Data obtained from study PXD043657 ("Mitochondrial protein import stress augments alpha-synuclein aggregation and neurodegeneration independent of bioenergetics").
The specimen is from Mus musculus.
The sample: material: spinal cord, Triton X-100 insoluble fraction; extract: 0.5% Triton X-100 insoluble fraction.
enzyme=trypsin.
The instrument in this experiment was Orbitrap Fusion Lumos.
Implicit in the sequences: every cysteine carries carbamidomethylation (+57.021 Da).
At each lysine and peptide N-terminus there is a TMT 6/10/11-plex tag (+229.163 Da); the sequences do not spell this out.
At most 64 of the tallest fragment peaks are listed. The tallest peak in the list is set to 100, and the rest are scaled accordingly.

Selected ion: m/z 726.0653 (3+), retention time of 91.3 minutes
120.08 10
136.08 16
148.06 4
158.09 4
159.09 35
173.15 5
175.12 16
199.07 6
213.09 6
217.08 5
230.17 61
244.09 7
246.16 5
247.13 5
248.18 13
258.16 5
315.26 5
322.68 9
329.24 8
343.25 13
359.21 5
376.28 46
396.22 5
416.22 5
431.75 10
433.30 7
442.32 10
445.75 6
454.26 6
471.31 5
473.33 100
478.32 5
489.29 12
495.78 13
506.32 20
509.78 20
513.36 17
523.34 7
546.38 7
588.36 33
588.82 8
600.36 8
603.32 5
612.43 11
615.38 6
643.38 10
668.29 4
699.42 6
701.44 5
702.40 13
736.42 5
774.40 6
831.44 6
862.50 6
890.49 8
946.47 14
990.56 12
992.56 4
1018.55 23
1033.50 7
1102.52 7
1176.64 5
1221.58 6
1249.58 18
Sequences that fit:
1. TGTVNEDSSEIILDPK - 0.99
Mods: only the fixed ones | Theoretical neutral mass: 2175.1676 Da | Error: +3.0 ppm | Share of listed intensity explained: 42% | Bond coverage: 10 of 15 | Organism: Mus musculus | Precursor neutral mass: 2175.174 Da
Assignments:
- 230.17: tag ion
- 376.28: y(1)
- 473.33: y(2)
- 489.29: b(3)
- 588.36: b(4)
- 701.44: y(4)
- 702.40: b(5)
- 831.44: b(6)
- 946.47: b(7)
- 1033.50: b(8)
- 1102.52: b(9)-H2O
- 1221.58: a(10)
- 1249.58: b(10)